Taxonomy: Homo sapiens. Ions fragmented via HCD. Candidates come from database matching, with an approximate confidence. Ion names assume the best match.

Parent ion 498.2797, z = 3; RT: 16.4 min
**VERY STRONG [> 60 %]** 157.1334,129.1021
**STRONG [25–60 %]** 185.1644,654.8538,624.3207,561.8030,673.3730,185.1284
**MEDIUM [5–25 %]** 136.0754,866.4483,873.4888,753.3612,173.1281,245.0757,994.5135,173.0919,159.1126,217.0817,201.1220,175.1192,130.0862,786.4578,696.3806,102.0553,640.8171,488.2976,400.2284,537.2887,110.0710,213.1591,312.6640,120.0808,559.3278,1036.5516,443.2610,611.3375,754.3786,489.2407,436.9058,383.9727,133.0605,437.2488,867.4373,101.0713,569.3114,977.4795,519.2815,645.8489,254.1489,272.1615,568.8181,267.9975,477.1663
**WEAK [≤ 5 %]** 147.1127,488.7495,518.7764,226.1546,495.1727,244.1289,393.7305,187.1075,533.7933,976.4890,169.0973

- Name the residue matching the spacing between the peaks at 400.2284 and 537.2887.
  The residue mass of histidine (H) is 137.0589, which matches the gap of 137.0603.

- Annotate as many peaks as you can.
  - 173.0919: y(2) +PG
- 244.1289: y(3) +A
- 400.2284: y(4) +R
- 537.2887: y(5) +H
- 624.3207: y(6) +S
- 312.6640: y(6)++
- 753.3612: y(7) +E
- 866.4483: y(8) +L
- 994.5135: y(9) +Q
- 561.8030: y(10)++ +K
- 611.3375: y(11)++ +V
- 654.8538: y(12)++ +S
- 436.9058: y(12)+++
- 185.1284: b(2) +AL
- 272.1615: b(3) +S
- 976.4890: y(9)-H2O
- 977.4795: y(9)-NH3
- 488.7495: y(9)-H2O++
- 489.2407: y(9)-NH3++
- 645.8489: y(12)-H2O++
- 254.1489: b(3)-H2O
- 157.1334: a(2)
- 159.1126: internal SV-CO
- 169.0973: internal AP
- 173.1281: internal LS-CO
- 187.1075: internal SV
- 201.1220: internal LS
- 217.0817: internal ES
- 443.2610: internal SVKQ
- 101.0713: immonium Q
- 102.0553: immonium E
- 110.0710: immonium H

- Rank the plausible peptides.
  ALSVKQLESHRAPG
Posterior probability: 0.99